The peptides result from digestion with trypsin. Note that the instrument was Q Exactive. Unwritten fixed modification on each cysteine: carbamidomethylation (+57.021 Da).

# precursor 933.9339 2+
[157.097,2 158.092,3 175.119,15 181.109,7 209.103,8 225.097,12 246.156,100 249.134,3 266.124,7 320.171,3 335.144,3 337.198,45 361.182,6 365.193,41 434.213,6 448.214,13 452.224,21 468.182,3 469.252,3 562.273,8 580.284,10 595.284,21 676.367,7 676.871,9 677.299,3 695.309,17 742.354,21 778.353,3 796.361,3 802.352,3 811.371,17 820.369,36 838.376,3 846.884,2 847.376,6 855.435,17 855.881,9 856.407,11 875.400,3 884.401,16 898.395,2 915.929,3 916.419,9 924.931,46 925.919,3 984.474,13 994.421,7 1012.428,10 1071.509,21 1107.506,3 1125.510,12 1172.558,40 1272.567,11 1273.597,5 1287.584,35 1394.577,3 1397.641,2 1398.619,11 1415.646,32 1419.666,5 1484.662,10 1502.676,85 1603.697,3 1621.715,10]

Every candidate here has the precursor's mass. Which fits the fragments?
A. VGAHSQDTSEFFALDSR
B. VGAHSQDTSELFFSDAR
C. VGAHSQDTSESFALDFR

(B)
Matched b and y ions per candidate: 19 for A, 28 for B and 19 for C.

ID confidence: very strong
Fragment matches: 175.119 = y1, 246.156 = y2, 361.182 = y3, 448.214 = y4, 595.284 = y5, 742.354 = y6, 855.435 = y7, 984.474 = y8, 1071.509 = y9, 1172.558 = y10, 1287.584 = y11, 1415.646 = y12, 1502.676 = y13, 820.369 = y14++, 855.881 = y15++, 884.401 = y16++, 157.097 = b2, 365.193 = b4, 452.224 = b5, 580.284 = b6, 695.309 = b7, 796.361 = b8, 1012.428 = b10, 1125.510 = b11, 1419.666 = b13, 1621.715 = b15, 811.371 = b15++, 846.884 = b16++, 158.092 = y1-NH3, 1397.641 = y12-H2O, 1398.619 = y12-NH3, 1484.662 = y13-H2O, 847.376 = y15-NH3++, 875.400 = y16-H2O++, 434.213 = b5-H2O, 562.273 = b6-H2O, 677.299 = b7-H2O, 778.353 = b8-H2O, 994.421 = b10-H2O, 1107.506 = b11-H2O, 1603.697 = b15-H2O, 802.352 = b15-H2O++, 838.376 = b16-NH3++, 337.198 = a4, 924.931 = precursor-H2O++, 181.109 = AH-CO internal, 209.103 = AH internal, 225.097 = HS internal, 266.124 = GAH internal, 468.182 = HSQD internal